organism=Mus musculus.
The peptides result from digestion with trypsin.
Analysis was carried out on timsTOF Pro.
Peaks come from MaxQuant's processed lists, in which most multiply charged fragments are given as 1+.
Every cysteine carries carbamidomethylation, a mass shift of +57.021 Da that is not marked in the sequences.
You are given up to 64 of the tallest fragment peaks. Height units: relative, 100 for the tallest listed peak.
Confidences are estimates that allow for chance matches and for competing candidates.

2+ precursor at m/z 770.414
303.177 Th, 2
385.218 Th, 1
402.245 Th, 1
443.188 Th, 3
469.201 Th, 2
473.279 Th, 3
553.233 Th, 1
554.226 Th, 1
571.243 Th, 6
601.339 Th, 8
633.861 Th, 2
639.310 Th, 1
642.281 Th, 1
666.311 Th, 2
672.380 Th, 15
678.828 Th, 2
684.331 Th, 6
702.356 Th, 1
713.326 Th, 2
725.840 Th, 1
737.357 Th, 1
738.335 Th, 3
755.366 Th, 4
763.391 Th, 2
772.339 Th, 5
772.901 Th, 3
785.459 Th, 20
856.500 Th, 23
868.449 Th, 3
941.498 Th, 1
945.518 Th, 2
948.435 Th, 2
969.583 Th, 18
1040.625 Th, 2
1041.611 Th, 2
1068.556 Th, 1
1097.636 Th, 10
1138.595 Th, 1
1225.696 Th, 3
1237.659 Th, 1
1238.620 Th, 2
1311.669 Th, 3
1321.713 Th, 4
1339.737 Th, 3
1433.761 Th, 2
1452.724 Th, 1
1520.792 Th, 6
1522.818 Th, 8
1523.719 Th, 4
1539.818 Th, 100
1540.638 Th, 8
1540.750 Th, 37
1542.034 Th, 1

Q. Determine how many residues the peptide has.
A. It contains 16 residues.

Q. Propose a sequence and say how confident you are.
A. AEGGQGALALAQAVQR, high, 99%

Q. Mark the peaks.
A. y2 303.177 | y3 402.245 | y4 473.279 | y5 601.339 | y6 672.380 | y7 785.459 | y8 856.500 | y9 969.583 | y10 1040.625 | y11 1097.636 | y12 1225.696 | y14 1339.737 | b5 443.188 | b7 571.243 | b8 684.331 | b9 755.366 | b10 868.449 | b13 1138.595 | b14 1237.659 | y3-NH3 385.218 | b7-H2O 553.233 | b7-NH3 554.226 | b8-H2O 666.311 | b9-H2O 737.357 | b9-NH3 738.335 | p 1539.818

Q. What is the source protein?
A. C-1-tetrahydrofolate synthase, cytoplasmic (Mthfd1, Q922D8), residues 789 to 804.